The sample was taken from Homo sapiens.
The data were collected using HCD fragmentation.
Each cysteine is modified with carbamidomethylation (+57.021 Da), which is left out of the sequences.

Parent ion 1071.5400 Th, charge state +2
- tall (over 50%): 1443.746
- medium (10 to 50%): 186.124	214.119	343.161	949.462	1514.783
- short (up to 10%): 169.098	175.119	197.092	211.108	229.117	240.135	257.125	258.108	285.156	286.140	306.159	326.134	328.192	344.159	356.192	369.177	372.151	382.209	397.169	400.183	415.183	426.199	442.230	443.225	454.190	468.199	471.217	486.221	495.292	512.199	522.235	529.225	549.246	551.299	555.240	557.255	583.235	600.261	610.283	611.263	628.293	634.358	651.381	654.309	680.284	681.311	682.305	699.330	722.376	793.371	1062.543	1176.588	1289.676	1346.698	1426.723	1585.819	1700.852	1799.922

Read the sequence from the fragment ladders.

At charge 2+, a precursor m/z of 1071.5400 gives a neutral mass of 2141.065 Da.

The y series goes from the C-terminus, and its starting value is water plus a proton (19.018):
y1 175.119: +156.101 = R
y2 306.159: +131.040 = M
y4 549.246: +243.087 = possibly D + Q, or E + N, or G + W
y5 680.284: +131.038 = M
y6 793.371: +113.087 = L/I
y(n) 949.462: +156.091 = possibly R, or G + V
y(n) 1062.543: +113.081 = L/I
y(n) 1176.588: +114.045 = N
y(n) 1289.676: +113.088 = L/I
y(n) 1346.698: +57.022 = G
y(n) 1443.746: +97.048 = P
y(n) 1514.783: +71.037 = A
y(n) 1585.819: +71.036 = A
y(n) 1700.852: +115.033 = D
y(n) 1799.922: +99.070 = V
What remains between the final y ion and the whole peptide (MH+)? 342.15 = an unresolved gap

b-ion series, N-terminus onward, starting at 1.007 (a proton):
b2 214.119: +213.112 = possibly G + R, or N + V
b3 343.161: +129.042 = E
b4 442.230: +99.069 = V
b5 557.255: +115.025 = D
b6 628.293: +71.038 = A
b7 699.330: +71.037 = A

From these steps alone: [213.112 Da]EVDAAPGLNL[156.091 Da]LM[243.087 Da]MR. Mass does not tell L from I, so L stands for either.

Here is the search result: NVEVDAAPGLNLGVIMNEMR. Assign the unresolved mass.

213.112 Da is NV, whose residues add up to 213.111.
156.091 Da is GV, whose residues add up to 156.090.
243.087 Da is NE, whose residues add up to 243.086.
Calculated mass 2141.061 Da; observed 2141.065 Da.

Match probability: 99%
Assigned peaks: y13 at 1443.746 | b3 at 343.161 | b2 at 214.119 | y8 at 949.462 | y14 at 1514.783 | a2 at 186.124 | y10 at 1176.588 | y6 at 793.371 | y16 at 1700.852 | y15 at 1585.819 | y5 at 680.284 | b3-NH3 at 326.134 | y9 at 1062.543 | y13-NH3 at 1426.723 | b7-NH3 at 682.305 | y2 at 306.159 | b6 at 628.293 | y12 at 1346.698 | b7 at 699.330 | y13^2 at 722.376 | b4 at 442.230 | int(PGLNL) at 495.292 | y4 at 549.246 | b6-NH3 at 611.263 | b5 at 557.255 | int(PGLN) at 382.209 | int(AAP) at 240.135 | int(VE) at 229.117 | y11 at 1289.676 | int(AP) at 169.098 | int(EVDA) at 415.183 | y1 at 175.119 | int(VDA) at 286.140 | y17 at 1799.922 | int(GLN) at 285.156 | b6-H2O at 610.283 | b2-NH3 at 197.092 | int(VE-H2O) at 211.108 | int(DAA) at 258.108